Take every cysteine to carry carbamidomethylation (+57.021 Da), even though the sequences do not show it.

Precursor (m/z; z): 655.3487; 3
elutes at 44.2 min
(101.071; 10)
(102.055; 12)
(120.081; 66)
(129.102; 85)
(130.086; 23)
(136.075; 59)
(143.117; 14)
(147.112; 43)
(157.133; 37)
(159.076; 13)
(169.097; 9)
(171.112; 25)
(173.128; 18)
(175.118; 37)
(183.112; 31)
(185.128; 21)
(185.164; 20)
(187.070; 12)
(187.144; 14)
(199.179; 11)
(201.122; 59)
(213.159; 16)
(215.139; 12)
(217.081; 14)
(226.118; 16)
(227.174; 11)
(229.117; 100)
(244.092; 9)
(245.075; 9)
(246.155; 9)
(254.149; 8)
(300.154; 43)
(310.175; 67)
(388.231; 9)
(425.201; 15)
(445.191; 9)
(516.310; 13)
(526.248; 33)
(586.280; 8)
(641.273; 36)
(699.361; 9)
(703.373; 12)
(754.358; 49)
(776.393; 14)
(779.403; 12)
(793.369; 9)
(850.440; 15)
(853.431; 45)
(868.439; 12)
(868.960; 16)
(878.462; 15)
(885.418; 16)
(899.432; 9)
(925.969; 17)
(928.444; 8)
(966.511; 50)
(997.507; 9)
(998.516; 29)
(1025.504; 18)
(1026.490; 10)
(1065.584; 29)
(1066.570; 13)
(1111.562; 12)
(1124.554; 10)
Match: IDALN(deam)ENKVLVLDTDYK
Assignment confidence: about even
Lower-ranked matches: IDALNEN(deam)KVLVLDTDYK (about even)
The fragments leave the site open.
From protein: Beta-lactoglobulin (LGB, P02754) | Neutral mass: 1963.024 Da
Fragment annotation under the best match:
| m/z | ion |
|---|---|
| 147.112 | y1+ |
| 310.175 | y2+ |
| 425.201 | y3+ |
| 526.248 | y4+ |
| 641.273 | y5+ |
| 754.358 | y6+ |
| 853.431 | y7+ |
| 966.511 | y8+ |
| 1065.584 | y9+ |
| 776.393 | y13++ |
| 925.969 | y16++ |
| 229.117 | b2+ |
| 300.154 | b3+ |
| 998.516 | b9+ |
| 129.102 | y1-H2O+ |
| 130.086 | y1-NH3+ |
| 201.122 | a2+ |
| 157.133 | AL-CO internal |
| 159.076 | DA-CO internal |
| 185.128 | AL internal |
| 185.164 | VL-CO internal |
| 187.070 | DA internal |
| 213.159 | VL internal |
| 217.081 | DT internal |
| 244.092 | EN internal |
| 245.075 | N(deam)E internal |
| 445.191 | LDTD internal |
| 102.055 | immonium E |
| 136.075 | immonium Y |

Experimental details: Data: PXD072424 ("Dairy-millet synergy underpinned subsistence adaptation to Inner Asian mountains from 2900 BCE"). Taxonomy: Homo sapiens. The peptides result from digestion with trypsin. MS used: Q Exactive HF.